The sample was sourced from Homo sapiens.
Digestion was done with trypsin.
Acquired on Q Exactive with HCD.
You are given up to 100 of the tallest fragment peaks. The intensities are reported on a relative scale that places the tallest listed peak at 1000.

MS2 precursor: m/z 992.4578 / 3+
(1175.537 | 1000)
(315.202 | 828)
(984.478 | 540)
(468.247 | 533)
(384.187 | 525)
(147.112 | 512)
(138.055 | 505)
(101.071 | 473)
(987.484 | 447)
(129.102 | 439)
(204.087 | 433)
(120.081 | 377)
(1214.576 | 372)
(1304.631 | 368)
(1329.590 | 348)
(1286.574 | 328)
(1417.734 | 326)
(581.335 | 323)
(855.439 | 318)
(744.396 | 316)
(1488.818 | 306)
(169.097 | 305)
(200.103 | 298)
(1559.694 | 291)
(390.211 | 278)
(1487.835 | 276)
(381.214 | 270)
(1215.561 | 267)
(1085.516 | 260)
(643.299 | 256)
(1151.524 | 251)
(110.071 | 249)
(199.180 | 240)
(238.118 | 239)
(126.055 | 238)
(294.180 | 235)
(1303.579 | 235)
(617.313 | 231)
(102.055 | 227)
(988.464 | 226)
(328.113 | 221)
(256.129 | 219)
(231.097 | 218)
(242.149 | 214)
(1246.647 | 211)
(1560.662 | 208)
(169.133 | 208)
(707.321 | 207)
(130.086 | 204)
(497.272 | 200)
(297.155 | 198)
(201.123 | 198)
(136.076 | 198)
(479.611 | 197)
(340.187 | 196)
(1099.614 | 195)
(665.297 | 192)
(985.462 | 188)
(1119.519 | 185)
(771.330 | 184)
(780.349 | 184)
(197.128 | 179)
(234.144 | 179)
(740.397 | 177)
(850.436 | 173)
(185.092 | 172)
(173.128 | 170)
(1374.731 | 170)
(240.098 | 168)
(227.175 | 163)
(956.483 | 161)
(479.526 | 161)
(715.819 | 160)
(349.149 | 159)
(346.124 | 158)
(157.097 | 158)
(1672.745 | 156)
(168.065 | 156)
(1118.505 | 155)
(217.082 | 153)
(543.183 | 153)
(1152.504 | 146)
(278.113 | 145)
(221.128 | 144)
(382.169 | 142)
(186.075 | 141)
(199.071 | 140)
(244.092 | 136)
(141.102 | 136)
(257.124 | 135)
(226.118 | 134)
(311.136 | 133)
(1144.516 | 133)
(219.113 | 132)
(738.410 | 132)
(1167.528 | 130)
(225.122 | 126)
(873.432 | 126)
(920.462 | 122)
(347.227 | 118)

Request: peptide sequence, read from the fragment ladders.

The precursor ion at m/z 992.4578 carries charge 3+, so its neutral mass is 2974.352 Da.

Start at 19.018 (water plus a proton) and follow the y series from the C-terminus:
y1 147.112: +128.094 = K
y2 294.180: +147.068 = F
y3 381.214: +87.034 = S
y4 468.247: +87.033 = S
y5 581.335: +113.088 = L/I
y6 744.396: +163.061 = Y
y7 873.432: +129.036 = E
y8 987.484: +114.052 = N
y9 1118.505: +131.021 = M
y10 1175.537: +57.032 = G
y11 1303.579: +128.042 = Q
From the last y ion up to MH+: 1671.78 = a stretch of undetermined residues

b ladder, starting at 1.007 for a proton, read from the N-terminus:
b2 227.175: +226.168 = maybe L/I + L/I
b? 740.397: +513.222 = a stretch of undetermined residues
b? 855.439: +115.042 = D
b? 984.478: +129.039 = E
b? 1085.516: +101.038 = T
b? 1214.576: +129.060 = E
b? 1329.590: +115.014 = D
b? 1559.694: +230.104 = tentatively E + T, or M + V, order unknown

The complement of y 1303.579 lies 113.09 from b 1559.694: L/I

These steps get as far as [226.168 Da][513.222 Da]DETED[230.104 Da]LQGMNEYLSSFK, leaving the gaps open. Each L may be isoleucine.

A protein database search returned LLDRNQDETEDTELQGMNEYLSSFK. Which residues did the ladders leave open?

The gap of 226.168 is LL, calculated 226.168.
The gap of 513.222 is DRNQ, calculated 513.230.
The gap of 230.104 is TE, calculated 230.090.
The peptide's calculated mass is 2974.350 Da.

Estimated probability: 99%
Labelled peaks: 101.071 [immonium Q], 102.055 [immonium E], 120.081 [immonium F], 129.102 [y1-H2O+], 130.086 [y1-NH3+], 136.076 [immonium Y], 147.112 [y1+], 199.180 [a2+], 227.175 [b2+], 294.180 [y2+], 328.113 [DET-H2O internal], 346.124 [DET internal], 381.214 [y3+], 468.247 [y4+], 581.335 [y5+], 643.299 [y11-H2O++], 665.297 [b11++], 707.321 [b12-NH3++], 715.819 [b12++], 740.397 [b6+], 744.396 [y6+], 771.330 [b13-H2O++], 780.349 [b13++], 855.439 [b7+], 873.432 [y7+], 956.483 [a8+], 984.478 [b8+], 987.484 [y8+], 1085.516 [b9+], 1118.505 [y9+], 1175.537 [y10+], 1214.576 [b10+], 1286.574 [y11-NH3+], 1303.579 [y11+], 1329.590 [b11+], 1559.694 [b13+], 1672.745 [b14+]